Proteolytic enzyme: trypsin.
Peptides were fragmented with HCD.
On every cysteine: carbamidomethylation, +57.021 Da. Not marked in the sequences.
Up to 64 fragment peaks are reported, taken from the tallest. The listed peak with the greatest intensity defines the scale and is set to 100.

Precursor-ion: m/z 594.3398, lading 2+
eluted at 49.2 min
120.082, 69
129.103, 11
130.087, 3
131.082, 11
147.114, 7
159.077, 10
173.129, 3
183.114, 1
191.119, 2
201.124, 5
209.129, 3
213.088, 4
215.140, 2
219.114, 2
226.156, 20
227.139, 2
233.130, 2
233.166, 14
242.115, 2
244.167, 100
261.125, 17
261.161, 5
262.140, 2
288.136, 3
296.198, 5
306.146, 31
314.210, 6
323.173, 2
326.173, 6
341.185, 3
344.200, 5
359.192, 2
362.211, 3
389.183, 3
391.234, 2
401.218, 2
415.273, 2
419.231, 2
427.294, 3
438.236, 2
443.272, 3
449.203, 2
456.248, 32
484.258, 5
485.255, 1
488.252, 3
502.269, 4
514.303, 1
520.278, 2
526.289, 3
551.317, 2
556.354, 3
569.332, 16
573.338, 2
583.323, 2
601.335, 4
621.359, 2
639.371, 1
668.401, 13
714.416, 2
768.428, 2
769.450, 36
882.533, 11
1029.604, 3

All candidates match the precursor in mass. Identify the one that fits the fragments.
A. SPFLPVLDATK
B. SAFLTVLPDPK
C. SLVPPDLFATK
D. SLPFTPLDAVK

B
Per candidate, the matched b and y ions number 1 for A, 13 for B, 2 for C and 2 for D.

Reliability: confident
Ion assignments:
244.17  y2
120.08  immonium F
769.45  y7
456.25  y4
306.15  b3
226.16  y2-H2O
569.33  y5
233.17  internal FL-CO
668.40  y6
882.53  y8
129.10  y1-H2O
131.08  a2
159.08  b2
147.11  y1
314.21  internal LTV
326.17  internal LPD
296.20  internal LTV-H2O
344.20  internal FLT-H2O
201.12  internal TV
261.16  internal FL
601.34  b6-H2O
213.09  internal PD
502.27  b5-H2O
173.13  internal TV-CO
427.29  internal LTVL
130.09  y1-NH3
341.19  y3-H2O
1029.60  y9
362.21  internal FLT
288.14  b3-H2O
419.23  b4
227.14  y2-NH3
215.14  internal LT
438.24  y4-H2O
551.32  y5-H2O
391.23  a4
359.19  y3
714.42  b7-H2O
401.22  b4-H2O
520.28  b5
191.12  internal AF-CO
219.11  internal AF
183.11  internal TV-H2O